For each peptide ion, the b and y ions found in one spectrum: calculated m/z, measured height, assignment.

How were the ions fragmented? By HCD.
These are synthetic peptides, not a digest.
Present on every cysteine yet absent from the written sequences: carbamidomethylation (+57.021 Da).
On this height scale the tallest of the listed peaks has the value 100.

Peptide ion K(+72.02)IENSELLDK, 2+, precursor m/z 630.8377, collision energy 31
147.1128(42) y1 | 262.1397(32) y2 | 314.2074(29) b2 | 352.6949(1) y6²⁺ | 375.2238(30) y3 |
387.1874(3) b6²⁺ | 443.2500(22) b3 | 488.3079(16) y4 | 557.2930(7) b4 | 617.3505(7) y5 |
644.3250(5) b5 | 704.3825(22) y6 | 773.3676(5) b6 | 818.4254(21) y7 | 886.4517(10) b7 |
947.4680(100) y8 | 999.5357(1) b8 | 1060.5521(23) y9 | 1114.5626(1) b9

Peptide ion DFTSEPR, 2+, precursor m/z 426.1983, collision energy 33
175.1190(20) y1 | 244.6268(1) y4²⁺ | 263.1026(12) b2 | 272.1717(100) y2 | 364.1503(2) b3 |
401.2143(7) y3 | 488.2463(43) y4 | 589.2940(95) y5 | 736.3624(1) y6

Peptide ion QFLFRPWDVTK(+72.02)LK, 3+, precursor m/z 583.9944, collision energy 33
147.1128(44) y1 | 260.1969(28) y2 | 276.1343(6) b2 | 460.3130(21) y3 | 529.7977(6) y8²⁺ |
561.3607(36) y4 | 607.8482(37) y9²⁺ | 645.8351(9) b10²⁺ | 660.4291(26) y5 | 681.3824(100) y10²⁺ |
737.9244(77) y11²⁺ | 775.4560(17) y6 | 811.4587(22) y12²⁺ | 961.5353(7) y7 | 1058.5880(20) y8 |
1290.6630(8) b10

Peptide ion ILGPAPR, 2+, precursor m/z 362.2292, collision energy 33
175.1190(21) y1 | 220.6344(11) y4²⁺ | 227.1754(6) b2 | 249.1452(3) y5²⁺ | 272.1717(14) y2 |
343.2088(8) y3 | 440.2616(17) y4 | 497.2831(100) y5 | 610.3671(32) y6

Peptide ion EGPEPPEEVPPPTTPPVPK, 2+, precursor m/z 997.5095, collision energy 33
147.1128(2) y1 | 187.0713(2) b2 | 244.1656(26) y2 | 284.1241(7) b3 | 413.1667(5) b4 |
440.2867(2) y4 | 467.2738(1) y9²⁺ | 510.2195(4) b5 | 515.8002(4) y10²⁺ | 537.3395(43) y5 |
607.2722(1) b6 | 638.3872(4) y6 | 736.3148(3) b7 | 739.4349(1) y7 | 742.9034(1) y14²⁺ |
791.4298(53) y15²⁺ | 836.4876(7) y8 | 865.3574(4) b8 | 933.5404(14) y9 | 964.4258(13) b9 |
1030.5931(100) y10 | 1061.4786(1) b10 | 1129.6616(12) y11 | 1258.7042(3) y12 | 1387.7467(2) y13 |
1457.6794(1) b14 | 1484.7996(10) y14 | 1581.8523(9) y15

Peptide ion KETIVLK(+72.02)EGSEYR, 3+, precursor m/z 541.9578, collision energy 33
175.1190(18) y1 | 258.1448(12) b2 | 277.6321(2) y4²⁺ | 338.1823(36) y2 | 359.1925(4) b3 |
467.2249(5) y3 | 470.7222(7) y7²⁺ | 472.2766(14) b4 | 527.2642(2) y8²⁺ | 554.2569(13) y4 |
571.3450(31) b5 | 611.2784(88) y5 | 684.4291(37) b6 | 740.3210(100) y6 | 884.5452(5) b7 |
940.4371(30) y7 | 1053.5211(7) y8

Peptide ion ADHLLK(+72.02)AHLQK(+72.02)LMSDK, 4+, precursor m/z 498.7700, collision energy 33
147.1128(49) y1 | 175.0895(4) y3²⁺ | 262.1397(46) y2 | 324.1302(53) b3 | 349.1718(89) y3 |
437.2143(28) b4 | 479.7589(37) b8²⁺ | 480.2122(100) y4 | 536.3009(22) b9²⁺ | 550.2984(14) b5 |
593.2963(24) y5 | 600.3302(55) b10²⁺ | 700.3882(27) b11²⁺ | 750.4145(18) b6 | 821.4516(18) b7 |
958.5105(10) b8 | 1071.5946(7) b9 | 1199.6531(13) b10